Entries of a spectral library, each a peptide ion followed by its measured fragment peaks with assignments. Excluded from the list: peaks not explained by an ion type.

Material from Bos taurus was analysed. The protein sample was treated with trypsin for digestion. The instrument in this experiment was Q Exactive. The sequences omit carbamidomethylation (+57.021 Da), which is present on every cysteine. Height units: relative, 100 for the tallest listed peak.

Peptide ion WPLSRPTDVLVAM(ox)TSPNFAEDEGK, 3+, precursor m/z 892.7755
x=129.103 y=14 y1-H2O
x=159.093 y=43 imm W
x=204.135 y=13 y2
x=448.206 y=12 y4
x=503.729 y=13 y9(2+)
x=526.782 y=20 b9(2+)
x=577.247 y=13 y5
x=583.324 y=29 b10(2+)
x=632.858 y=21 b11(2+)
x=648.286 y=16 y6
x=795.354 y=13 y7
x=953.486 y=10 b8
x=1006.452 y=100 y9
x=1052.558 y=17 b9
x=1093.484 y=47 y10
x=1165.643 y=39 b10
x=1194.532 y=34 y11
x=1264.711 y=34 b11
x=1335.746 y=20 b12
x=1341.568 y=21 y12
x=1412.606 y=24 y13
Confidence in the match: confident

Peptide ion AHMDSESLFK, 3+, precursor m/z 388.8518
x=102.056 y=65 imm E
x=104.054 y=16 imm M
x=110.072 y=57 imm H
x=120.082 y=100 imm F
x=129.103 y=80 y1-H2O
x=130.087 y=40 y1-NH3
x=147.114 y=65 y1
x=209.104 y=82 b2
x=294.182 y=81 y2
x=303.170 y=21 y5-H2O(2+)
x=340.145 y=25 b3
x=455.173 y=24 b4
x=494.299 y=45 y4
x=542.204 y=25 b5
Confidence in the match: confident